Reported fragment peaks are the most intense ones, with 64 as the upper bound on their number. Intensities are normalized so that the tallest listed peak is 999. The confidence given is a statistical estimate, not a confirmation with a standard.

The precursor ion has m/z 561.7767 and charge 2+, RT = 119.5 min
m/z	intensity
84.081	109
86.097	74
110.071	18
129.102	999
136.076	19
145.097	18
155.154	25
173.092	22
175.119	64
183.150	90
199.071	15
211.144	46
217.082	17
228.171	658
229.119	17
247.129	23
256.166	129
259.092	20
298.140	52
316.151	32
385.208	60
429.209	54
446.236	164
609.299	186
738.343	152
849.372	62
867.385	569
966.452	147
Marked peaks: 129.102 is a_1 | 228.171 is a_2 | 867.385 is y_7 | 609.299 is y_5 | 446.236 is y_4 | 738.343 is y_6 | 966.452 is y_8 | 256.166 is b_2 | 175.119 is y_1 | 849.372 is y_7-18 | 385.208 is b_3 | 429.209 is y_4-17 | 259.092 is int EE | 136.076 is imm(Y) | 229.119 is int VE
Peptide call: (+57.02)-VVEEYPSSR
Assignment confidence: 80%
Measured neutral mass: 1121.539 Da

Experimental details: Recorded for this sample: organism: Helicobacter pylori. Enzyme used for proteolysis: trypsin.